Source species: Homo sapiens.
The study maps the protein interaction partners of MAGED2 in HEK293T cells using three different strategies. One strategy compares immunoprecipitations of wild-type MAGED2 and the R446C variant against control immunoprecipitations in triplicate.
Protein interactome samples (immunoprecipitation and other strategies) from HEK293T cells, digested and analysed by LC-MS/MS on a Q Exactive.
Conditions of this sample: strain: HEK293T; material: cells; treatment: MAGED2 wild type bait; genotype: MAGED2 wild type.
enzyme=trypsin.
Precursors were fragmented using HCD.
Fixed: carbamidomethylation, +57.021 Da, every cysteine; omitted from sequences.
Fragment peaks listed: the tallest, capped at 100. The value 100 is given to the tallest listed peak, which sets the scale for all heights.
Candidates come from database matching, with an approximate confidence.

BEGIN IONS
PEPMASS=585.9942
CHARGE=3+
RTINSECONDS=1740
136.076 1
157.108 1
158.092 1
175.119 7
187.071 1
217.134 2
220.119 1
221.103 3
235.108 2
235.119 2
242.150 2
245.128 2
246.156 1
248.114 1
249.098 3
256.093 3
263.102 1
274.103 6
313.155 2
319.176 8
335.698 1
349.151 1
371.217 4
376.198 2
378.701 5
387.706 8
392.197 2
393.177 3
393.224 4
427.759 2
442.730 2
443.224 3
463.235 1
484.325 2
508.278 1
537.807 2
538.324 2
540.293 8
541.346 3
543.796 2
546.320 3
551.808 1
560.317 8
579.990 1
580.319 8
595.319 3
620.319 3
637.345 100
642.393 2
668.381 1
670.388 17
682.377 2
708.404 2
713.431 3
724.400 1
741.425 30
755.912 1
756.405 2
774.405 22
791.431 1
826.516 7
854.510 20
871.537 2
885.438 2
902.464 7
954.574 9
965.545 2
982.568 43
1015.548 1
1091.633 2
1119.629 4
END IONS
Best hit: RLTLGEALQHPFFAR
Estimated probability: 99%
Theoretical neutral mass: 1754.9580 Da | Share of listed intensity explained: 88% | Backbone bonds with an ion: 11 of 14 | Protein: Dual specificity protein kinase CLK2 (CLK2, P49760) | Species: Homo sapiens | Measured neutral mass: 1754.961 Da
Peak assignments:
y1+ +R: 175.119
y2+ +A: 246.156
y3+ +F: 393.224
y4+ +F: 540.293
y5+ +P: 637.345
y5++: 319.176
y6+ +H: 774.405
y6++: 387.706
y7+ +Q: 902.464
y8+ +L: 1015.548
y8++: 508.278
y9++ +A: 543.796
b4+: 484.325
b5+ +G: 541.346
b6+ +E: 670.388
b6++: 335.698
b7+ +A: 741.425
b7++: 371.217
b8+ +L: 854.510
b8++: 427.759
b9+ +Q: 982.568
b10+ +H: 1119.629
b10++: 560.317
b12++ +PF: 682.377
b13++ +F: 755.912
b14++ +A: 791.431
y1-H2O+: 157.108
y1-NH3+: 158.092
y3-NH3+: 376.198
y5-NH3+: 620.319
y7-NH3+: 885.438
y7-NH3++: 443.224
b7-NH3+: 724.400
b9-NH3+: 965.545
b10-NH3++: 551.808
a6+: 642.393
a7+: 713.431
a8+: 826.516
a9+: 954.574
a10+: 1091.633
prec-H2O+++: 579.990
prec-NH3+++: 580.319
int(GE): 187.071
int(PF-CO): 217.134
int(HP): 235.119
int(LQ): 242.150
int(PF): 245.128
int(PFF): 392.197
int(PFFA): 463.235